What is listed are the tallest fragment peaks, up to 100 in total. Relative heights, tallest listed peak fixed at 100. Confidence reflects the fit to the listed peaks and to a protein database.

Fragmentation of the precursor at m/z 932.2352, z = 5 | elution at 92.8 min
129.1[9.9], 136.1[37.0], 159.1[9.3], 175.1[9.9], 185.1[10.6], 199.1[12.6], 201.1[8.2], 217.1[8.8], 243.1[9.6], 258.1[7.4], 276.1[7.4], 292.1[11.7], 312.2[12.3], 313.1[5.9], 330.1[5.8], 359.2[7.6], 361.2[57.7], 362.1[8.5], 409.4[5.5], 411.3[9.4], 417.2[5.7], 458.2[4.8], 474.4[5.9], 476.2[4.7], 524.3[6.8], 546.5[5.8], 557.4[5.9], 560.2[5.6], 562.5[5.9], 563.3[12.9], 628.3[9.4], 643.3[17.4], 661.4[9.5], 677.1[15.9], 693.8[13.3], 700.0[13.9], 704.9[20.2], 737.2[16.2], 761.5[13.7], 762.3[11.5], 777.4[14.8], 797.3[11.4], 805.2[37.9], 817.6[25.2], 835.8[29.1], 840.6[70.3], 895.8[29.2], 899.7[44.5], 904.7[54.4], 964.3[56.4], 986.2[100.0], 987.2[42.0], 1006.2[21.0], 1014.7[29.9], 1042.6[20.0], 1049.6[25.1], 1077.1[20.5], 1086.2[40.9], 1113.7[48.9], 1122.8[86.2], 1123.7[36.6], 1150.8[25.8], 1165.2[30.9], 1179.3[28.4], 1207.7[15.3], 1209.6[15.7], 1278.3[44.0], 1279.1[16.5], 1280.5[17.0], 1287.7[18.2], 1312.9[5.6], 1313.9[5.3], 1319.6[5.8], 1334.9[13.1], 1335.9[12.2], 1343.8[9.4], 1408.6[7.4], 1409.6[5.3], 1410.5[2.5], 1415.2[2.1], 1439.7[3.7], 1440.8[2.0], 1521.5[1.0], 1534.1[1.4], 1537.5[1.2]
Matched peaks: 175.1 [y1 +R]; 361.2 [y2 +W]; 563.3 [y4 +SD]; 1122.8 [y9]; 1209.6 [y10 +S]; 1280.5 [y11 +A]; 840.6 [y15^2]; 904.7 [y16^2 +Q]; 986.2 [y17^2 +Y]; 1042.6 [y18^2 +L]; 1086.2 [y19^2 +S]; 411.3 [b4]; 524.3 [b5 +L]; 661.4 [b6 +H]; 895.8 [b8 +PH]; 1287.7 [b22^2]; 546.5 [y4-NH3]; 805.2 [y14^2 or y21^3]; 136.1 [immonium Y]; 159.1 [immonium W]; 362.1 [y2 isotope]; 1123.7 [y9 isotope]
Peptide matches:
1. SPILLHPHWDQ(deam)DTEQETSELESLYQASLQASSHTAYSDWR - uncertain
2. SPILLHPHWDQDTEQ(deam)ETSELESLYQASLQASSHTAYSDWR - outside chance
3. SPILLHPHWDQDTEQETSELESLYQASLQASSHTAYSDWR selected as M+1 - outside chance
4. SPILLHPHWDQDTEQETSELESLYQ(deam)ASLQASSHTAYSDWR - outside chance
Protein match: Ubiquitin carboxyl-terminal hydrolase 54 (Usp54, Q8BL06)
Protein positions: 1249-1288
Taxon: Mus musculus
Observed mass: 4656.140 Da

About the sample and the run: The origin of the sample is Mus musculus. Sample conditions: strain: TX1072 female embryonic stem cell line or derived clone; material: embryonic stem cell nuclear extract; extract: anti-FLAG immunoprecipitation, on-bead digest. Enzymatic digestion was performed using trypsin. Measured on Orbitrap Fusion (HCD). Fragment masses are of low resolution, good to about 0.5 m/z.